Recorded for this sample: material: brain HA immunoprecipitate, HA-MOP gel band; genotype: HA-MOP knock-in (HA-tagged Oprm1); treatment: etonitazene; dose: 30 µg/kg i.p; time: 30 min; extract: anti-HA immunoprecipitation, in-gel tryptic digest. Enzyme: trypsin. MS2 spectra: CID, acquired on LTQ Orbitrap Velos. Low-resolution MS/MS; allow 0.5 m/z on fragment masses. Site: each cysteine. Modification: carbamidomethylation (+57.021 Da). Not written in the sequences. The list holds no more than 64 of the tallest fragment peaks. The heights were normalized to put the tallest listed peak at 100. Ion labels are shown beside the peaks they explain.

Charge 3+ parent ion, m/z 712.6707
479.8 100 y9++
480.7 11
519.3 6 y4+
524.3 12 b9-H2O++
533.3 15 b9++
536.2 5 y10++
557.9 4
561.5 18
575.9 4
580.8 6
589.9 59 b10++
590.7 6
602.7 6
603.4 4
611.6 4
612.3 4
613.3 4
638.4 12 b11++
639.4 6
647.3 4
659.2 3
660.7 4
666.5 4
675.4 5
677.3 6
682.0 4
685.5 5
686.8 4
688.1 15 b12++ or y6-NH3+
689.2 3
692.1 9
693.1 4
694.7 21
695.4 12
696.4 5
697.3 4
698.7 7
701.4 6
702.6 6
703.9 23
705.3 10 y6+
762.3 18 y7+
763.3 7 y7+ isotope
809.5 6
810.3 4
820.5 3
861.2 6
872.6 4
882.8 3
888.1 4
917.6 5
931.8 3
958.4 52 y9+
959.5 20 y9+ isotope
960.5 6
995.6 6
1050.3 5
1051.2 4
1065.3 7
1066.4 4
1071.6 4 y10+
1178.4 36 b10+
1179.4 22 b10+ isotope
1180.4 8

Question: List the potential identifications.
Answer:
1. KDEPM[Oxidation]DM[Oxidation]SVIPVGGEPFQK	0.99